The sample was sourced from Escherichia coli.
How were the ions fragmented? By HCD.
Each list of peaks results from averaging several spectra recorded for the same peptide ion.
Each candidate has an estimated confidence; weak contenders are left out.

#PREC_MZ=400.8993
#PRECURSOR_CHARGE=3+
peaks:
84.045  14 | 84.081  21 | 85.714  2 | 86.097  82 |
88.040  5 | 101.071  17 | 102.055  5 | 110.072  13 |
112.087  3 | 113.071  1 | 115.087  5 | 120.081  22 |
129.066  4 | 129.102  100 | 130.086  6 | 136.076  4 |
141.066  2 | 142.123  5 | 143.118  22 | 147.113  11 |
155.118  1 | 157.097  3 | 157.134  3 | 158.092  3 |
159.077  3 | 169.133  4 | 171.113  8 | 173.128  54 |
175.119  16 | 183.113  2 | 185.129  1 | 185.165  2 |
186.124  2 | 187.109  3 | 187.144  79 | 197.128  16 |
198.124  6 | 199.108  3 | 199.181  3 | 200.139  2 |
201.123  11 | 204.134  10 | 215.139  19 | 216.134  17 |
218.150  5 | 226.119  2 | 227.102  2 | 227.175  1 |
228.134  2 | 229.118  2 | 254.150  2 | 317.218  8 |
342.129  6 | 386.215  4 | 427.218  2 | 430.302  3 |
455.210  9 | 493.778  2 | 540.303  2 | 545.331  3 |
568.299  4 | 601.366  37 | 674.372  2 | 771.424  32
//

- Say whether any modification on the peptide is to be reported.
  No, there is none to report.

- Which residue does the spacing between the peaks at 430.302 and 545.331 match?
  It works out to 115.029, which fits aspartate (D) (residue mass 115.027).

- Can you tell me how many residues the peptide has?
  11 residues in total.

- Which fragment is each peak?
  - y1, 147.113
- y2, 204.134
- y3, 317.218
- y4, 430.302
- y5, 545.331
- y6, 674.372
- y7, 771.424
- y7^2+, 386.215
- y9^2+, 493.778
- b2, 215.139
- y1-18, 129.102
- y1-17, 130.086
- y2-18, 186.124
- y2-17, 187.109
- b2-18, 197.128
- a2, 187.144
- internal PED, 342.129
- internal PEDL, 455.210
- internal PEDLI, 568.299
- Imm-E-18, 84.045
- Imm-K-17, 84.081
- Imm-L/I, 86.097
- Imm-D, 88.040
- Imm-E, 102.055

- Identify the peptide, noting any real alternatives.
  TISKPEDLIGK - confident

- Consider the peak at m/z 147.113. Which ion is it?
  At m/z 147.113 the ion is y1, which denotes the last residue (K), charge 1+.